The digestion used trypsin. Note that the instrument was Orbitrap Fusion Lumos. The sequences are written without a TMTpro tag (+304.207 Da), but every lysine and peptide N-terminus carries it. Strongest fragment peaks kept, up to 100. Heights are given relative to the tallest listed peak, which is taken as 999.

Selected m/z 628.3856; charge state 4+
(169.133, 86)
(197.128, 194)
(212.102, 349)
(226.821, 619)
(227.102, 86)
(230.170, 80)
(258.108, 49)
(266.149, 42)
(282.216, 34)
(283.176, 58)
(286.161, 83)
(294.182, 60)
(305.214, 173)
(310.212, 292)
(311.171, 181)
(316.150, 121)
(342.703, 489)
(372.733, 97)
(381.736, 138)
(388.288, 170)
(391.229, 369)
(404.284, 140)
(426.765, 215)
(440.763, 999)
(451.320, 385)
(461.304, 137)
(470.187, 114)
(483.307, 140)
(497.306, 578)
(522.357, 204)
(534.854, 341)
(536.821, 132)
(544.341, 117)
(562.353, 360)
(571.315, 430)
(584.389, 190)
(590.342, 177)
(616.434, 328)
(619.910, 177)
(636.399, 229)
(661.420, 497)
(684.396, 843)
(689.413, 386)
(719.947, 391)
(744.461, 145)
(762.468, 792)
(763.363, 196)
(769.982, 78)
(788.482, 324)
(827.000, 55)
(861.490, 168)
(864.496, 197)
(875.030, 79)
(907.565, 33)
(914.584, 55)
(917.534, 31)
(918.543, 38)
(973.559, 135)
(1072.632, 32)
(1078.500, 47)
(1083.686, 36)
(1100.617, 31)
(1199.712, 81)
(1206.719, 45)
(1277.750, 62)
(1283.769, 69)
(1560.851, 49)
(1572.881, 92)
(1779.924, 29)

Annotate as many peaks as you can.
m/z 305.214: cleaved tag
m/z 311.171: internal-PNV
m/z 404.284: b1
m/z 451.320: y1
m/z 461.304: b2
m/z 522.357: y2
m/z 534.854: y4++
m/z 544.341: b3-H2O
m/z 562.353: b3
m/z 584.389: y5++
m/z 619.910: y6++
m/z 636.399: y3
m/z 661.420: b4
m/z 719.947: y8++
m/z 744.461: b5-H2O
m/z 762.468: b5
m/z 875.030: y11++
m/z 973.559: b7
m/z 1072.632: b8

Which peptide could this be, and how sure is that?
1. VGTVTPNVAEAVKNAK | 99%

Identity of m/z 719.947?
Assignment for m/z 719.947: y8++, i.e. the last 8 residues (AEAVKNAK), charge 2+.

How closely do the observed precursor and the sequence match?
The theoretical m/z is 628.3835, which gives an error of +3.3 ppm.

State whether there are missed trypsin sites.
1: after K13.